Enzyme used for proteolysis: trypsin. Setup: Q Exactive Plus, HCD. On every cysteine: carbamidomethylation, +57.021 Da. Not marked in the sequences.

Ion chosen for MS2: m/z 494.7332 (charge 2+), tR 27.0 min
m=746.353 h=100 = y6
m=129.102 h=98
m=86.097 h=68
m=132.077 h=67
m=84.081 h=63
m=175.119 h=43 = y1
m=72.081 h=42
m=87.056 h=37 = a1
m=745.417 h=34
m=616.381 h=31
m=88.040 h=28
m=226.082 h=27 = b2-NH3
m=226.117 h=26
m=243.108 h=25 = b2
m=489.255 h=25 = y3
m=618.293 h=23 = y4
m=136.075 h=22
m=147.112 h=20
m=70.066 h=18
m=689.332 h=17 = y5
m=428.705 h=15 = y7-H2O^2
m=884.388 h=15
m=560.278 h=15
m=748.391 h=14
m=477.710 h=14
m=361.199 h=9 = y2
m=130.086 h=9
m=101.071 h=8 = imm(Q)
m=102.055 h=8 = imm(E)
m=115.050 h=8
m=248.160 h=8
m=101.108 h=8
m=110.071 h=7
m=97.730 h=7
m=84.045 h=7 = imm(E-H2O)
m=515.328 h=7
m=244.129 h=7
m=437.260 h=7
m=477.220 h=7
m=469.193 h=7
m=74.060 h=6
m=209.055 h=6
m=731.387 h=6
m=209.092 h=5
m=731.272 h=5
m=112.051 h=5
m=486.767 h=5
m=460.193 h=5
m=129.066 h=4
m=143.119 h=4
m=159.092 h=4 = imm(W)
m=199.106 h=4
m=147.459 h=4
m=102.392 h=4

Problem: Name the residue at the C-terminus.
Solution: Arginine [R].

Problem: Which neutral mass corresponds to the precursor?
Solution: 987.452 Da, where the mass equals 2 times (m/z − 1.00728).

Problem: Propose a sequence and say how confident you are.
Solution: NQGAEQWR, very high, 99%

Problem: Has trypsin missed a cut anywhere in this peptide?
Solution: No.

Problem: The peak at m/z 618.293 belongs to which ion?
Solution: m/z 618.293 is y4: the last 4 residues (EQWR), charge 1+.

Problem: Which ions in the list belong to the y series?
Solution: y1, y2, y3, y4, y5 and y6.

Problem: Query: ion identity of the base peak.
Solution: It is y6 at m/z 746.353: the last 6 residues (GAEQWR), charge 1+.